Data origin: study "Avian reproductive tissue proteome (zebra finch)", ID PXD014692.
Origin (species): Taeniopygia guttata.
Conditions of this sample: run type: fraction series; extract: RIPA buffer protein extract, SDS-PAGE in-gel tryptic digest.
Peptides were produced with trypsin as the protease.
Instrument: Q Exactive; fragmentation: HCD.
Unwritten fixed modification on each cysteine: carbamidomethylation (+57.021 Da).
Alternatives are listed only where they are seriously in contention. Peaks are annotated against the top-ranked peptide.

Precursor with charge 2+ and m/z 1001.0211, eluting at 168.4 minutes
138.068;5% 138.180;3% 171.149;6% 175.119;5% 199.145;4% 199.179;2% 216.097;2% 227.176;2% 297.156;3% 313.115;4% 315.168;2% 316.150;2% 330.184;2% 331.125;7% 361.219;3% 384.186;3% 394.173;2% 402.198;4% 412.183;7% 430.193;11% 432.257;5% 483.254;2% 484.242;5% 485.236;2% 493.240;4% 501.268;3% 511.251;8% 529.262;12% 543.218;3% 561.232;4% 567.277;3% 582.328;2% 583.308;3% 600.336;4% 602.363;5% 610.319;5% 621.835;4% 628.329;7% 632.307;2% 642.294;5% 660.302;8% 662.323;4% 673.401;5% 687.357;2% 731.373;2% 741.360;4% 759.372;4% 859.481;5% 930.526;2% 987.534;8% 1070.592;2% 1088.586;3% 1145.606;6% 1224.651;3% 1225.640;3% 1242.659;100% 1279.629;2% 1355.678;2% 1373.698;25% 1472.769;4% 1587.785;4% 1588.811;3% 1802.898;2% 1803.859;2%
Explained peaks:
y1 175.119
y3 361.219
y4 432.257
y6 602.363
y7 673.401
y8 859.481
y9 930.526
y10 987.534
y11 1088.586
y12 1145.606
y13 1242.659
y13^2 621.835
y14 1373.698
y14^2 687.357
y15 1472.769
y16 1587.785
y19 1802.898
b2 199.145
b6 529.262
b7 628.329
b8 759.372
y13-H2O 1224.651
y13-NH3 1225.640
y14-H2O 1355.678
b6-H2O 511.251
b7-H2O 610.319
b8-H2O 741.360
a2 171.149
a6 501.268
a7 600.336
a8 731.373
GGT internal 216.097
VGGT internal 315.168
TDV internal 316.150
GGTD internal 331.125
PGTGA internal 384.186
Best match: VVGGTDVMPGTGAWAGIASVR
ID confidence: 0.90
Molecular formula: C87H141N25O27S
Bond coverage: 15 of 20
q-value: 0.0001
Source protein: Acrosin (LOC100221796, A0A674H1U1)
Protein positions: 38-58
Measured neutral mass: 2000.028 Da
Residues whose order the peaks leave open: G3-T5, G16-I17, S19-V20